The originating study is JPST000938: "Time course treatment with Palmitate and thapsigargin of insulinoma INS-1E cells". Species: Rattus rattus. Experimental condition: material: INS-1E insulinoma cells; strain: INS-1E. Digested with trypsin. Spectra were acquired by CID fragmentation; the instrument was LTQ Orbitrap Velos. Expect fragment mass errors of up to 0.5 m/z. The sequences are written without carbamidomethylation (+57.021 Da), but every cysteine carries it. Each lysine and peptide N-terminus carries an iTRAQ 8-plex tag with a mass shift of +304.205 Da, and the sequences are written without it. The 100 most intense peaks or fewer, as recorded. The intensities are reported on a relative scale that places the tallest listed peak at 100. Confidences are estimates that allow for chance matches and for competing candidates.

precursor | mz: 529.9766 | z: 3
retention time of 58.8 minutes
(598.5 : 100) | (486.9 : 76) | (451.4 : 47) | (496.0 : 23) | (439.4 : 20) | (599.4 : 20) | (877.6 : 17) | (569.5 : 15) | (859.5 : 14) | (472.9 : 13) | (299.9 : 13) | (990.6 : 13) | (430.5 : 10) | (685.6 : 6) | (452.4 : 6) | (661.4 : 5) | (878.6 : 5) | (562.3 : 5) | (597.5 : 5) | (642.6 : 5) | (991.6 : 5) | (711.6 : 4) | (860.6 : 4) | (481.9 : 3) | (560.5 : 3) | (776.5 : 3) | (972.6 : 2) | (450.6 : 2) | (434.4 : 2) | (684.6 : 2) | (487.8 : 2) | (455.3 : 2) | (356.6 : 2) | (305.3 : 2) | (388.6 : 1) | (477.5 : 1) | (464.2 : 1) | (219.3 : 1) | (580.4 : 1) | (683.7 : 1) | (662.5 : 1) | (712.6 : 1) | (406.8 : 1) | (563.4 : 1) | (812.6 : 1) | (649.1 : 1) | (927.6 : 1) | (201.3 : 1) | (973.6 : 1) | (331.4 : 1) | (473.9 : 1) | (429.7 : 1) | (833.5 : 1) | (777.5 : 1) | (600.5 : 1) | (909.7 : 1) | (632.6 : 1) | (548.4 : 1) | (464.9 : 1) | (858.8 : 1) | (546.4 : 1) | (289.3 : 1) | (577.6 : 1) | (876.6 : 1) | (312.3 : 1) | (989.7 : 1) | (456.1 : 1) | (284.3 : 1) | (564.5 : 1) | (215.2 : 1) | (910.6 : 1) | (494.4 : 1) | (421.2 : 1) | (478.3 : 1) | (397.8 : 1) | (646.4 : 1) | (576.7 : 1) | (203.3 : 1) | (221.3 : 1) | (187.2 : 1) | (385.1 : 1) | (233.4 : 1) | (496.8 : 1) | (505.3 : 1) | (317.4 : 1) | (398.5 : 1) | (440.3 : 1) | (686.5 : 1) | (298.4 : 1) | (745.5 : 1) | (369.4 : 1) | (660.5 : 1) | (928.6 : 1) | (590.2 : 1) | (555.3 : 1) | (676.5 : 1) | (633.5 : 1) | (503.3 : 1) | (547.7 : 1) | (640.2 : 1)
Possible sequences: {"EQVDTLFK": "almost certain, 99%"}
Modifications: only the fixed ones | Chemical formula: C58[13C]14H118N16[15N]2O21 | Calculated monoisotopic mass: 1586.9129 Da | Stretches of unproven order: none
Marked peaks: 299.9 (y2²⁺); 430.5 (b5-H2O²⁺); 434.4 (b1); 439.4 (b5²⁺); 451.4 (y1); 452.4 (y1+i); 486.9 (b6-H2O²⁺); 496.0 (b6²⁺); 560.5 (b7-H2O²⁺); 562.3 (b2); 563.4 (b2+i); 569.5 (b7²⁺); 598.5 (y2); 599.4 (y2+i); 661.4 (b3); 662.5 (b3+i); 711.6 (y3); 712.6 (y3+i); 776.5 (b4); 777.5 (b4+i); 859.5 (b5-H2O); 860.6 (b5-H2O+i); 877.6 (b5); 878.6 (b5+i); 972.6 (b6-H2O); 973.6 (b6-H2O+i); 990.6 (b6); 991.6 (b6+i)